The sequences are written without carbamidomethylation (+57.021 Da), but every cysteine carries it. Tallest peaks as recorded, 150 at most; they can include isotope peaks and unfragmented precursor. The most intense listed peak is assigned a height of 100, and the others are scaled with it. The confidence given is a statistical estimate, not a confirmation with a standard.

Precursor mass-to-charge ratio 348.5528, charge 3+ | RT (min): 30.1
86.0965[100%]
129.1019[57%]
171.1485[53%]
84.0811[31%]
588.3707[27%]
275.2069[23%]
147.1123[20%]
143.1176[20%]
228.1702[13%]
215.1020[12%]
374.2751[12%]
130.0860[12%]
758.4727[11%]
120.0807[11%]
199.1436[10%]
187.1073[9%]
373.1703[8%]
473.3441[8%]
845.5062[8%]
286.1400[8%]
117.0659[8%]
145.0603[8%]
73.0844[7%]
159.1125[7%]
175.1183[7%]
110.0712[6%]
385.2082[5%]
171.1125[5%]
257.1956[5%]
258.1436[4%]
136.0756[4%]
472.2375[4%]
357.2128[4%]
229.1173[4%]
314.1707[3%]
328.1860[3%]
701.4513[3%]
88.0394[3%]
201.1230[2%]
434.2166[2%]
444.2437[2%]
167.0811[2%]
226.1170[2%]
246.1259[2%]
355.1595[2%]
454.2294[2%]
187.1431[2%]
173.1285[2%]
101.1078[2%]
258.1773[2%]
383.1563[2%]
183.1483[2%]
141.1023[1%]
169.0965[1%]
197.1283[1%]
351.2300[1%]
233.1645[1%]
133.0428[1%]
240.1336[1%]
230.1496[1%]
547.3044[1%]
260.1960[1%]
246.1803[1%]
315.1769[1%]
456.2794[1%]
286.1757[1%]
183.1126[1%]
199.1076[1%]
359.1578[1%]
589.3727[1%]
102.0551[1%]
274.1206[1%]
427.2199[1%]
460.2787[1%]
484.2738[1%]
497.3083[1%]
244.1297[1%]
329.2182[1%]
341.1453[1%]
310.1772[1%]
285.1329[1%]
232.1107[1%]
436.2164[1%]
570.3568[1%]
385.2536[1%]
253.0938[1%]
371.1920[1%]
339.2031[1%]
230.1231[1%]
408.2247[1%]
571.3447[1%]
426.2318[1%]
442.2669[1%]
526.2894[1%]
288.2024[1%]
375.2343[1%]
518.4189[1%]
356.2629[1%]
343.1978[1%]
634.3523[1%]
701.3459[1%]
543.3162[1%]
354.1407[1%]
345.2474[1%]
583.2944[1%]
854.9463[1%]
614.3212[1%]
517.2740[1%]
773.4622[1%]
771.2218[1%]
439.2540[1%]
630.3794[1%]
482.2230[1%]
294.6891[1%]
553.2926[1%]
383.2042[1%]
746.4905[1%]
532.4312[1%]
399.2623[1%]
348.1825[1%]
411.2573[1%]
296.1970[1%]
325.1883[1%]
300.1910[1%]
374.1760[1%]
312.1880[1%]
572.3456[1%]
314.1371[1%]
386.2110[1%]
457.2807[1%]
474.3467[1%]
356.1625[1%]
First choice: VVSGIDVVKK (secure)
Molecular formula: C47H86N12O14
Mass error: -2.0 ppm
Intensity explained: 84%
Backbone bonds with an ion: 8 of 9
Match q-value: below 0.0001
Protein: Peptidyl-prolyl cis-trans isomerase (Q26565)
Residues: 129-138
Taxon: Schistosoma mansoni
Observed mass: 1042.637 Da
Identified fragments: immonium L/I at 86.0965, y1-H2O+ at 129.1019, a2+ at 171.1485, immonium K-NH3 at 84.0811, y5+ at 588.3707, y2+ at 275.2069, y1+ at 147.1123, int GI-CO at 143.1176, int VK at 228.1702, int DV at 215.1020, y3+ at 374.2751, y1-NH3+ at 130.0860, y7+ at 758.4727, b2+ at 199.1436, int VS at 187.1073, int SGID at 373.1703, y4+ at 473.3441, y8+ at 845.5062, int GID at 286.1400, int SG-CO at 117.0659, int SG at 145.0603, int VS-CO at 159.1125, int GIDV at 385.2082, int GI at 171.1125, y2-H2O+ at 257.1956, int SGI at 258.1436, int VSGI at 357.2128, int ID at 229.1173, int DVV at 314.1707, int IDV at 328.1860, y6+ at 701.4513, immonium D at 88.0394, int ID-CO at 201.1230, int VSG-H2O at 226.1170, immonium K at 101.1078, a3+ at 258.1773, int VS-H2O at 169.0965, y6++ at 351.2300, int SGI-H2O at 240.1336, int DVV M+1 at 315.1769, b5+ at 456.2794, b3+ at 286.1757, y5+ M+1 at 589.3727, int VSG at 244.1297, y5-H2O+ at 570.3568, int ID M+1 at 230.1231, y5-NH3+ at 571.3447, int DVVK at 442.2669, y3-H2O+ at 356.2629, b4+ at 343.1978, y5++ at 294.6891, b6-H2O+ at 553.2926, b4-H2O+ at 325.1883, int SGID M+1 at 374.1760, y5-NH3+ M+1 at 572.3456, int GIDV M+1 at 386.2110, b5+ M+1 at 457.2807, y4+ M+1 at 474.3467

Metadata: Taxonomy: Schistosoma mansoni. Recorded for this sample: material: male head; time: adult, 45 days after mouse infection; sex: male. Enzyme: trypsin.